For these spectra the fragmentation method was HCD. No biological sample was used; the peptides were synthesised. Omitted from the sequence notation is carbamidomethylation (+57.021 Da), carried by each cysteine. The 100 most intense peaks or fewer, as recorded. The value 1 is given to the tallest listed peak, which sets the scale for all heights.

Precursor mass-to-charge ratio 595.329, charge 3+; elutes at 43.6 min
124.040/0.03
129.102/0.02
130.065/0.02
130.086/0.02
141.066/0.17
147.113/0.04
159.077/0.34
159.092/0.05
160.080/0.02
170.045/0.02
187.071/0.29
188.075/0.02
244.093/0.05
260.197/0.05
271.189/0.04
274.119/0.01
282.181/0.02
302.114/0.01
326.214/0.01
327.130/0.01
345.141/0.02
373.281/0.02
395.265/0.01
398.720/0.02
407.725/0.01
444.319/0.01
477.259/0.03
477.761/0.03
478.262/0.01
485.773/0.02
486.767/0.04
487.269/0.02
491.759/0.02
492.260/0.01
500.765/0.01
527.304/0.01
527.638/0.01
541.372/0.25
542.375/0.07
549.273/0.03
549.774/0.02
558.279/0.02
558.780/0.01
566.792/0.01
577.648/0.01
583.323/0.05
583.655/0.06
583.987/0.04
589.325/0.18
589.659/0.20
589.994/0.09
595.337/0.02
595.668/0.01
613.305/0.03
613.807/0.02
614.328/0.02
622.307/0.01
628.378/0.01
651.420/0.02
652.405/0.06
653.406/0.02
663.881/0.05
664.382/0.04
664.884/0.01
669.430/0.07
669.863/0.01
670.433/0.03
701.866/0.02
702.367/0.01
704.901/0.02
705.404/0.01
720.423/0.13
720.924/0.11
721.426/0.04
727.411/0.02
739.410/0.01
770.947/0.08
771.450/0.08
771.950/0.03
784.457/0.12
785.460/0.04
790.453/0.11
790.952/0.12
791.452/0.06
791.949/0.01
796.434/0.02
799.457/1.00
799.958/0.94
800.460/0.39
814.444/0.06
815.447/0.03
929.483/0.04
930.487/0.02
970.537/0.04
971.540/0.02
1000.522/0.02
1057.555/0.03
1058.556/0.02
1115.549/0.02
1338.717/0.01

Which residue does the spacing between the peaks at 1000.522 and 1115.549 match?
The interval measures 115.027 and matches aspartate (D), residue mass 115.027.

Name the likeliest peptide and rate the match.
GEGTLRLSWDQPALLK (confidence 99%)

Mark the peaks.
y14²⁺: 799.457
y14²⁺ iso1: 799.958
y14²⁺ iso2: 800.460
a2: 159.077
b2: 187.071
y5: 541.372
precursor-H2O³⁺ iso1: 589.659
precursor-H2O³⁺: 589.325
y12²⁺: 720.423
y14-H2O²⁺ iso1: 790.952
y7: 784.457
y14-H2O²⁺: 790.453
y12²⁺ iso1: 720.924
precursor-H2O³⁺ iso2: 589.994
y13²⁺: 770.947
y13²⁺ iso1: 771.450
y6: 669.430
y5 iso1: 542.375
y14-H2O²⁺ iso2: 791.452
b8: 814.444
y6-NH3: 652.405
W immonium: 159.092
y11²⁺: 663.881
b3: 244.093
y2: 260.197
y7 iso1: 785.460
y1: 147.113
y11²⁺ iso1: 664.382
y8: 970.537
y5²⁺: 271.189
y12²⁺ iso2: 721.426
b11-H2O²⁺: 613.305
y13²⁺ iso2: 771.950
y6 iso1: 670.433
y8-NH3²⁺: 477.259
b10-H2O²⁺: 549.273
b8 iso1: 815.447
b9-H2O²⁺: 491.759
b6: 614.328
int(PAL): 282.181
b10²⁺: 558.279
b10-H2O²⁺ iso1: 549.774
b7: 727.411
b4: 345.141
b10: 1115.549
y3: 373.281
y8 iso1: 971.540
b11-H2O²⁺ iso1: 613.807
b9: 1000.522
b8-H2O: 796.434
y8²⁺: 485.773
b8-H2O²⁺: 398.720
y1-H2O: 129.102
y6-NH3 iso1: 653.406
b2 iso1: 188.075
a2 iso1: 160.080
y1-NH3: 130.086
int(SW): 274.119
int(PALL): 395.265
int(WD): 302.114
y11²⁺ iso2: 664.884
b8²⁺: 407.725
b9-H2O²⁺ iso1: 492.260
y4: 444.319
b4-H2O: 327.130
y14-H2O²⁺ iso3: 791.949
b9²⁺: 500.765
b10²⁺ iso1: 558.780
b11²⁺: 622.307

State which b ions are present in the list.
b2, b3, b4, b6, b7, b8, b9, b10 and b11.